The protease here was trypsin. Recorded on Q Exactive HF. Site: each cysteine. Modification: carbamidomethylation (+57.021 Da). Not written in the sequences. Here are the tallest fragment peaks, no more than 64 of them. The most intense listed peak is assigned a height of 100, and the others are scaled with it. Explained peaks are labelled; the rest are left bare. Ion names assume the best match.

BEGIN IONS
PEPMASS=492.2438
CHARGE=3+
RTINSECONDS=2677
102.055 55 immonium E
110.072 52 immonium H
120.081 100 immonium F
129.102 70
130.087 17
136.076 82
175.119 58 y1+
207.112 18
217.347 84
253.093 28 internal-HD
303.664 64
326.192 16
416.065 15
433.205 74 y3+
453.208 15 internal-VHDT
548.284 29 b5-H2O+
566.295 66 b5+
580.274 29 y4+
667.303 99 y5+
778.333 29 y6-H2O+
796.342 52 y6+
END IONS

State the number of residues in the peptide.
The peptide is 12 residues long.

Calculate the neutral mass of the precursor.
(m/z − 1.00728) × 3 = 1473.710 Da.

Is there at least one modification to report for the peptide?
No, there is none to report.

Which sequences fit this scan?
LVHDTIESFEER [99%]

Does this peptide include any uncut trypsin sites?
No, none.

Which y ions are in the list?
y1, y3, y4, y5 and y6.

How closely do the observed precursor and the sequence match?
The calculated m/z is 492.2439, so the error is -0.3 ppm.